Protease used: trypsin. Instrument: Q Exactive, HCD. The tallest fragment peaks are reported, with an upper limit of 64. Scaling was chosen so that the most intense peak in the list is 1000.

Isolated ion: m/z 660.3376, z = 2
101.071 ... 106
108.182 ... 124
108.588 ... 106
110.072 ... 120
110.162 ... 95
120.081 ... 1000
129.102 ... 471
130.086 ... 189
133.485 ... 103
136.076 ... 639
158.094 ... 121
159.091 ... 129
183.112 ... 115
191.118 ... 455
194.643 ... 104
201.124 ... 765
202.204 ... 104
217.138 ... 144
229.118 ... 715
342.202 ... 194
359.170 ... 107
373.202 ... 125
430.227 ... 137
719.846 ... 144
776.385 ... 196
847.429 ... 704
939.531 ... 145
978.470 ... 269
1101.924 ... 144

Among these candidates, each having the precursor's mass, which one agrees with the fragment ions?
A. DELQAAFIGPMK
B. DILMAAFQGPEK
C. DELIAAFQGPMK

DILMAAFQGPEK, candidate B.

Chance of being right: 99%
Ion assignments: 101.071 = imm(Q); 120.081 = imm(F); 129.102 = y_1-H2O; 130.086 = y_1-NH3; 201.124 = a_2; 229.118 = b_2; 342.202 = b_3; 373.202 = y_3; 430.227 = y_4; 776.385 = y_7; 847.429 = y_8; 978.470 = y_9